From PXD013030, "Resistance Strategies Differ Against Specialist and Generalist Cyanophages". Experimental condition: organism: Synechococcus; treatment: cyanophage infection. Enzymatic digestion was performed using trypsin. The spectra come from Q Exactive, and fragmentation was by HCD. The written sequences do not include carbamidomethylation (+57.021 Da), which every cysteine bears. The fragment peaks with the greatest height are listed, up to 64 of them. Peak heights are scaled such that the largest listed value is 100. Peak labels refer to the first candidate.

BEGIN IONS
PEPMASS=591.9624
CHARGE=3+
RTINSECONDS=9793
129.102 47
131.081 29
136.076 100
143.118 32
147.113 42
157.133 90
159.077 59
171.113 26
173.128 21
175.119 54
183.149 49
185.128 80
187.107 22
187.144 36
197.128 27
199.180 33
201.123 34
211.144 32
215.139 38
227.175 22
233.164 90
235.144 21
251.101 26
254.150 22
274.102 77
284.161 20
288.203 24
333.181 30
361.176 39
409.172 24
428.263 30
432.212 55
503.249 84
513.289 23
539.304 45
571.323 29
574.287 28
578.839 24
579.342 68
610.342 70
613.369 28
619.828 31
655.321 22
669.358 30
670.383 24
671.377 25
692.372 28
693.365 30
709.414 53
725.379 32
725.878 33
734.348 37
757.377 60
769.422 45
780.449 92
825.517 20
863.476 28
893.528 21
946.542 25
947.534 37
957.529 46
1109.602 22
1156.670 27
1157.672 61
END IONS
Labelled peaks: {"y_1": 175.119, "y_2": 288.203, "y_4": 539.304, "y_5": 610.342, "y_6": 709.414, "y_7": 780.449, "y_8": 893.528, "y_10": 1109.602, "y_11^2+": 619.828, "y_12^2+": 669.358, "b_2": 159.077, "b_3": 274.102, "a_2": 131.081, "immonium Y": 136.076}
Match: TGDYVEDTIAVAHNLR
Certainty: very strong, 99%
Elemental formula: C76H120N22O27 | Theoretical neutral mass: 1772.8693 Da | Precursor error: -2.2 ppm | Intensity explained: 28%